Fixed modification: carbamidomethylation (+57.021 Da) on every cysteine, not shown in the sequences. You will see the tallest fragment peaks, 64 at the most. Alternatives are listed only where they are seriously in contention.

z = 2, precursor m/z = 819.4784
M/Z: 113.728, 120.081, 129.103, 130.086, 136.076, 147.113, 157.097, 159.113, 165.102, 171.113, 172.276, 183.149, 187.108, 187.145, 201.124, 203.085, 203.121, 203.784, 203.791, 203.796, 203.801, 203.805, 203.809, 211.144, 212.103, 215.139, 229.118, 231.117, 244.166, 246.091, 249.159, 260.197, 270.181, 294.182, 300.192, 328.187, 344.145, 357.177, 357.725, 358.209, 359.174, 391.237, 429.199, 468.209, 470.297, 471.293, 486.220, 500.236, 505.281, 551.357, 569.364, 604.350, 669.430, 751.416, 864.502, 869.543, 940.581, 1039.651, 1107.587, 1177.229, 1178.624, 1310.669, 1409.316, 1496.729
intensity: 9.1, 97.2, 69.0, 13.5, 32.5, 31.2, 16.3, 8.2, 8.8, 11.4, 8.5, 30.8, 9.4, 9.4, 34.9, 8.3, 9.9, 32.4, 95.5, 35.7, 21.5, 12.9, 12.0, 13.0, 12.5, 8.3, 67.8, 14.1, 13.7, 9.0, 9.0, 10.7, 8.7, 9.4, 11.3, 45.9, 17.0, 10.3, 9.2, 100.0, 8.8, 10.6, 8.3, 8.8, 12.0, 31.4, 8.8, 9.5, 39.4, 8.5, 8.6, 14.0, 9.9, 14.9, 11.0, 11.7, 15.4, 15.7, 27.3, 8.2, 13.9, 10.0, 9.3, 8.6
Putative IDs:
1) GVIDDVVASIVVLPNK - 0.99
Formula: C74H128N18O23
Mass error: +1.4 ppm
Explained intensity: 28%
Cleavages seen: 10 of 15
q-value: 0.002
What each peak is: 147.113 y1, 358.209 y3, 471.293 y4, 669.430 y6, 869.543 y8, 940.581 y9, 1039.651 y10, 157.097 b2, 270.181 b3, 500.236 b5, 130.086 y1-17, 129.103 a2, 300.192 internal-SIV, 344.145 internal-IDD, 429.199 internal-DDVV
Probably mixed in: LDVMANELFVNMLK (2+, m/z 818.93): 229.118 b2, 260.197 y2, 328.187 b3, 391.237 y3, 505.281 y4, 604.350 y5, 751.416 y6, 864.502 y7, 1107.587 y9, 1178.624 y10

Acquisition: The sample was digested using trypsin. Analysis was carried out on Q Exactive.